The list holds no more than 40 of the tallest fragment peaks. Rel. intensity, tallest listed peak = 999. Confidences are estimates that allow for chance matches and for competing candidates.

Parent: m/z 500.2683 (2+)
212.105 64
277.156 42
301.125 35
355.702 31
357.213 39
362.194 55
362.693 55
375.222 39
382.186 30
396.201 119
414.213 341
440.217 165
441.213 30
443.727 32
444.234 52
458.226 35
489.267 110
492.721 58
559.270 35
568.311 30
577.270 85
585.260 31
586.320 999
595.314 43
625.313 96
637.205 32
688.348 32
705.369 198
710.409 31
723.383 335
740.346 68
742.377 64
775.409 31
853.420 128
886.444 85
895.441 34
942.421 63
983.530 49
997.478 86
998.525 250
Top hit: LYHPNIDK [high, 95%]
Chemical formula: C46H70N12O13; Theoretical neutral mass: 998.5185 Da; Share of listed intensity explained: 70%; Bonds covered: 6 of 7; Order taken from the database: I6-D7
Explained peaks:
internal-PN: 212.105
b2: 277.156
y3-H2O: 357.213
y6++: 362.194
y3: 375.222
b3-H2O: 396.201
b3: 414.213
internal-PNID: 440.217
y7++: 443.727
y4: 489.267
y5-H2O: 568.311
y5: 586.320
b5: 625.313
y6-H2O: 705.369
y6: 723.383
b7: 853.420
y7: 886.444

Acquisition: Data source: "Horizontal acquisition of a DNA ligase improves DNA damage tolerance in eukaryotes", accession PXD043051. The sample analysed here came from Adineta vaga. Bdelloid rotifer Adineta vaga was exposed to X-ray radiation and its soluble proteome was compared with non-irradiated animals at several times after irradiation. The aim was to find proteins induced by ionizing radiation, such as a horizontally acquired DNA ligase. The sample: material: whole animal soluble protein extract. Enzyme used for proteolysis: trypsin. MS/MS acquired on timsTOF Pro.